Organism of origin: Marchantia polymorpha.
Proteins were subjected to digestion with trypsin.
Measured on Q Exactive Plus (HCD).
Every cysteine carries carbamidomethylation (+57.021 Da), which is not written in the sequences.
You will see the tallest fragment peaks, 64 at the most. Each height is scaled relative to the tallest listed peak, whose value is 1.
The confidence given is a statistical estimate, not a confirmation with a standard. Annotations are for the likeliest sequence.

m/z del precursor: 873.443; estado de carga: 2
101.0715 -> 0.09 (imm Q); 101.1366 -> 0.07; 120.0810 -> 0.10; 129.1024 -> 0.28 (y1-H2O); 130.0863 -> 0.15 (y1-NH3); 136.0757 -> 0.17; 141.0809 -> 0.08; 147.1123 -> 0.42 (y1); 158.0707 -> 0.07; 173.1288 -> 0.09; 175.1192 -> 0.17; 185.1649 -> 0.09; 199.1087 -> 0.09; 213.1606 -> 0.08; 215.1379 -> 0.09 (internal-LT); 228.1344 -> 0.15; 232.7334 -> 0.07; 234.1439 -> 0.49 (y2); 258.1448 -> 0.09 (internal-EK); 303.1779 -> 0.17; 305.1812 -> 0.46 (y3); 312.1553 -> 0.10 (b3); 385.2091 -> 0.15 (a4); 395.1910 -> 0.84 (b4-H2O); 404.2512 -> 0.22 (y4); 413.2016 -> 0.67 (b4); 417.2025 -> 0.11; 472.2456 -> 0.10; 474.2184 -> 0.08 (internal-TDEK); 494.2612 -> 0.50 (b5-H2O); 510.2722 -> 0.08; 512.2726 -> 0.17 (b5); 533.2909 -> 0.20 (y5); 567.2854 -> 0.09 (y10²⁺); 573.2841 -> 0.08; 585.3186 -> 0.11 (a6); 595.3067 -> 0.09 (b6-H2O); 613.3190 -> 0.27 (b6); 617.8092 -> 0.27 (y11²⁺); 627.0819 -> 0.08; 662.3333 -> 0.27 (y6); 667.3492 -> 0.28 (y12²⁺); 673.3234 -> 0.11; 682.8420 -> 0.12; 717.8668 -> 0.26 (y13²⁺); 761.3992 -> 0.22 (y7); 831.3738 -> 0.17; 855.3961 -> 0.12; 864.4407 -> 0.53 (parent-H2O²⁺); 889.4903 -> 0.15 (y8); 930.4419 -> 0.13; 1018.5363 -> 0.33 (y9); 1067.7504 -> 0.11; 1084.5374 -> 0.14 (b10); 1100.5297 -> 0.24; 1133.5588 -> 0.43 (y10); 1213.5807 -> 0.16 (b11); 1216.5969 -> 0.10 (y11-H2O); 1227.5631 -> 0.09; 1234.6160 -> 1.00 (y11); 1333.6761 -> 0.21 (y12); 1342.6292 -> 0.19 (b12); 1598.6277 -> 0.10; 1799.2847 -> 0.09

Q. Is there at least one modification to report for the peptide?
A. Yes, it carries cyclisation to pyroglutamate on the N-terminus.

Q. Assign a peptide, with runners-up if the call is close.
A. [Gln->pyro-Glu]-QSLTVTDEKVEEVASK 99%